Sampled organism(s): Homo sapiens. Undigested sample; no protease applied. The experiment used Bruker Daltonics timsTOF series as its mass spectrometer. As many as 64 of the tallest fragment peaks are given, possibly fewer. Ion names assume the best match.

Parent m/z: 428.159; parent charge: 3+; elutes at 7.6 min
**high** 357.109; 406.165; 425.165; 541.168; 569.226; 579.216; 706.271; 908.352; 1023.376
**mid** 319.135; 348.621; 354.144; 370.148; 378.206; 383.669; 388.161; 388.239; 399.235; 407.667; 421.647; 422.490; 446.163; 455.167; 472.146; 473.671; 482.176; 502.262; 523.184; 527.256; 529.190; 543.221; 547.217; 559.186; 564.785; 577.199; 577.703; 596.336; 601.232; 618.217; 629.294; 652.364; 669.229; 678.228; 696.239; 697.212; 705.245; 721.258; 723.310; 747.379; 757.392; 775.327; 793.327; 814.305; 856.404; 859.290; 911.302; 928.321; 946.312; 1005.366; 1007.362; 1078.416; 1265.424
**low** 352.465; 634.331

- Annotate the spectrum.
  319.135  y2 +HY
406.165  y3 +S
569.226  y4 +Y
706.271  y5 +H
793.327  y6 +S
908.352  y7 +D
1023.376  y8 +D
577.703  y9(2+) +M
577.199  b5
388.161  y3-H2O
775.327  y6-H2O
1005.366  y8-H2O
357.109  b3-H2O
472.146  b4-H2O
559.186  b5-H2O
696.239  b6-H2O
697.212  b6-NH3
348.621  b6-H2O(2+)
859.290  b7-H2O
946.312  b8-H2O
473.671  b8-H2O(2+)
422.490  prec-NH3(3+)

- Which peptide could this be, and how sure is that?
  QMDDSHYSHY
Probability correct: 0.99
Alternatives: nothing close